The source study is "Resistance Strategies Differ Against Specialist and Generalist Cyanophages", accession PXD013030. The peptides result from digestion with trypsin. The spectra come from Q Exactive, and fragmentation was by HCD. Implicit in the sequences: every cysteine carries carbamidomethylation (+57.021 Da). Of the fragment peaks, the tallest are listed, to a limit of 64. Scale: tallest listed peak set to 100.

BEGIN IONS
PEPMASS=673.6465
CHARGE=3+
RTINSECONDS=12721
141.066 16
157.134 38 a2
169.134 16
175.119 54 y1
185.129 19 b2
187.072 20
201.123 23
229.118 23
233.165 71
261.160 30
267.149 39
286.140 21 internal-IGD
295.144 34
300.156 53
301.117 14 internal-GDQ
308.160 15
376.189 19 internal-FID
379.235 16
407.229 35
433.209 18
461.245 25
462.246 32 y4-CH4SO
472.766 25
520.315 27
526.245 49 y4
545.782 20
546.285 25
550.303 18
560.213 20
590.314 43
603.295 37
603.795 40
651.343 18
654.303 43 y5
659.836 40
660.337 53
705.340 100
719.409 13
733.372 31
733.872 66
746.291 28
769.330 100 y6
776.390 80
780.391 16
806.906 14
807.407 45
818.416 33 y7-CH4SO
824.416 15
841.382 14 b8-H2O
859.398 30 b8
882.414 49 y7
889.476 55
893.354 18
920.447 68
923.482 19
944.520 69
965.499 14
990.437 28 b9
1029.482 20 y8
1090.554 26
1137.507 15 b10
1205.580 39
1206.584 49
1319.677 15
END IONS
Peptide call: AIGDQLTCMFIDQGFM(ox)R
Conf.: 99%
PTMs: oxidation on M16
Molecular formula: C86H135N23O27S3
Precursor mass error: +5.8 ppm
Backbone bonds with an ion: 8 of 16